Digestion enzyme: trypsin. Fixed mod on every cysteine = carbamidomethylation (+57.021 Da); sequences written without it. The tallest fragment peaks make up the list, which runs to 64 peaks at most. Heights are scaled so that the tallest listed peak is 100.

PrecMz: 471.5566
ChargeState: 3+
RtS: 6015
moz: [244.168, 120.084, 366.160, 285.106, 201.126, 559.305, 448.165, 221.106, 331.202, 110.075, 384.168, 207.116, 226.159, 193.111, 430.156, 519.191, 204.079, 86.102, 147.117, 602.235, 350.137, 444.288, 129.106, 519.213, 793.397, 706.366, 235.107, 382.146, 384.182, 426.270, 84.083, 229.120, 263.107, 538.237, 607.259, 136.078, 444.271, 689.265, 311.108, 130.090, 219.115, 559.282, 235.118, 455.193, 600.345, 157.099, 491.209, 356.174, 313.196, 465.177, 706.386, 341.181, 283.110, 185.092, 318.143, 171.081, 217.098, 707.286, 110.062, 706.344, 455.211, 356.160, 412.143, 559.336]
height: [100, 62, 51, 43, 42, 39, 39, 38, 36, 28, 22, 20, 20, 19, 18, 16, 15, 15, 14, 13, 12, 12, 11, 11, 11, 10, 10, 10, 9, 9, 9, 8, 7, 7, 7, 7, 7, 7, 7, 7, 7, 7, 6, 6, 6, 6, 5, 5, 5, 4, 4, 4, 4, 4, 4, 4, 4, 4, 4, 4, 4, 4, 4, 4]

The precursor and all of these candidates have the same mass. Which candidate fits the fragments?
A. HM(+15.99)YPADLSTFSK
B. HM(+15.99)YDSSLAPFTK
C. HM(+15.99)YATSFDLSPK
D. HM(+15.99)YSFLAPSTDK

C, sequence HM(+15.99)YATSFDLSPK.

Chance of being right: 99%
Annotated peaks: {"244.17": "y(2)", "331.20": "y(3)", "444.29": "y(4)", "559.31": "y(5)", "706.39": "y(6)", "793.40": "y(7)", "285.11": "b(2)", "448.17": "b(3)", "519.21": "b(4)", "707.29": "b(6)", "130.09": "y(1)-NH3", "226.16": "y(2)-H2O", "157.10": "y(3)-H2O++", "426.27": "y(4)-H2O", "221.11": "b(2)-CH4SO", "384.17": "b(3)-CH4SO", "430.16": "b(3)-H2O", "455.21": "b(4)-CH4SO", "602.24": "b(5)-H2O", "689.27": "b(6)-H2O", "491.21": "a(4)", "350.14": "internal SFD", "382.15": "internal M(+15.99)YA", "110.08": "H immonium", "120.08": "F immonium", "136.08": "Y immonium"}